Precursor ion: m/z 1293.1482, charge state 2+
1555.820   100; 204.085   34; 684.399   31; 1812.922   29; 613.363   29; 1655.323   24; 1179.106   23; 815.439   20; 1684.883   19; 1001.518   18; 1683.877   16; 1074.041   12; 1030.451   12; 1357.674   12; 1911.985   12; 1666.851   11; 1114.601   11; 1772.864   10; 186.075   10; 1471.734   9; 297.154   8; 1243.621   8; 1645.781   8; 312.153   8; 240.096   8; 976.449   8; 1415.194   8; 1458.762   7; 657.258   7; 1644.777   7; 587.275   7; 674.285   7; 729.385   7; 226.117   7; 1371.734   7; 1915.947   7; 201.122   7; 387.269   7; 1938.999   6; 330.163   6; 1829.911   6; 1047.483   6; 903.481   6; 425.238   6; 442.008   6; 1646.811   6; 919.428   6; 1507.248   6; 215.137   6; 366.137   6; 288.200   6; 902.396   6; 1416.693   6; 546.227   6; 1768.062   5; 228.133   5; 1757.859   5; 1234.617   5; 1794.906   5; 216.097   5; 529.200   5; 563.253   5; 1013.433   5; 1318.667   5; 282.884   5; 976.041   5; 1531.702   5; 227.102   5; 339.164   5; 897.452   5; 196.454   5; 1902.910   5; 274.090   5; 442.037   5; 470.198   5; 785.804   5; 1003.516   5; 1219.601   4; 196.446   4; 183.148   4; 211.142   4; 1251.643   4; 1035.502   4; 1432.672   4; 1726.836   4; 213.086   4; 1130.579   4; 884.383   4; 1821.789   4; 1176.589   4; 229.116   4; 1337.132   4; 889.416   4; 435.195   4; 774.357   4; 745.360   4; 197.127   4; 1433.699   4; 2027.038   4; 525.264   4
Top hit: WSGSQQVEQPSGSILWMAPEVIR - 99%
Chemical formula: C115H177N31O35S | Monoisotopic mass: 2584.2744 Da | Explained intensity: 47% | Cleavages seen: 14 of 22 | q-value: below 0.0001 | Protein's organism: Sparus aurata | Observed mass: 2584.282 Da | Stretches of unproven order: W1-Q5, G12-I14, P19-E20, I22-R23
Assigned peaks:
201.122 → internal-SI
216.097 → internal-SQ
226.117 → internal-QP
227.102 → internal-PE
228.133 → internal-QV
229.116 → internal-VE
288.200 → y2
387.269 → y3
529.200 → b5-NH3
546.227 → b5
613.363 → y5
657.258 → b6-NH3
674.285 → b6
684.399 → y6
815.439 → y7
884.383 → b8-H2O
902.396 → b8
1001.518 → y8
1013.433 → b9-NH3
1030.451 → b9
1114.601 → y9
1371.734 → y12
1458.762 → y13
1555.820 → y14
1666.851 → y15-NH3
1683.877 → y15
1684.883 → y15 isotope
1794.906 → y16-H2O
1812.922 → y16
1911.985 → y17

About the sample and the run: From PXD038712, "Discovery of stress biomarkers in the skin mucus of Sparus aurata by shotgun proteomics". The sample analysed here came from Sparus aurata. Conditions of this sample: material: skin mucus; treatment: hypoxia. Digestion protease: trypsin. The mass spectrometer used for acquisition was Q Exactive.